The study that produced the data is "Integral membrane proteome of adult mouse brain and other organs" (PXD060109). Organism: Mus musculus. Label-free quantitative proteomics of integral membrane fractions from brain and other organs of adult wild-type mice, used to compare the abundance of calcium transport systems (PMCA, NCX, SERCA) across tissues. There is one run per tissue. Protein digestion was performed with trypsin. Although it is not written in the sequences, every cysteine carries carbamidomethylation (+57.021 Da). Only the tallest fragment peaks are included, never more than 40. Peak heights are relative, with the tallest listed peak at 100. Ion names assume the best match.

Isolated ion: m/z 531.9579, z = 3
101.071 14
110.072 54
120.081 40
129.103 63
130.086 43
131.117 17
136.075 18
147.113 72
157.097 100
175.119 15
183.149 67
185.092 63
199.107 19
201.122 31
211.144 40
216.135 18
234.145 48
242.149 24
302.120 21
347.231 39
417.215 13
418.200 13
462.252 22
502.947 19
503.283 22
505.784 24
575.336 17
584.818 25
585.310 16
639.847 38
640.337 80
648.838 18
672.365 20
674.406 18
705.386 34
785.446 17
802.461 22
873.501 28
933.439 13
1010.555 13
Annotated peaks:
147.113,y1
234.145,y2
347.231,y3
462.252,y4
575.336,y5
674.406,y6
802.461,y7
873.501,y8
1010.555,y9
505.784,y9++
584.818,y11++
648.838,y12++
705.386,y13++
502.947,y14+++
185.092,b2
129.103,y1-H2O
130.086,y1-NH3
216.135,y2-H2O
785.446,y7-NH3
639.847,y12-H2O++
640.337,y12-NH3++
157.097,a2
183.149,internal PL-CO
201.122,internal LS
211.144,internal PL
242.149,internal LQ
101.071,imm. Q
110.072,imm. H
503.283,y14+++ iso1
Likeliest peptide: SPLQASHAQVLDLSK
Probability correct: 0.99
Mods: none
Molecular formula: C69H116N20O23
Calculated monoisotopic mass: 1592.8522 Da
Precursor error: -0.2 ppm
Share of listed intensity explained: 84%
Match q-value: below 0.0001
Protein: Leucine-rich repeat-containing protein 25 (Lrrc25, Q8K1T1)
Taxon: Mus musculus
Precursor neutral mass: 1592.852 Da
Order not fixed by the main ion series: A5-S6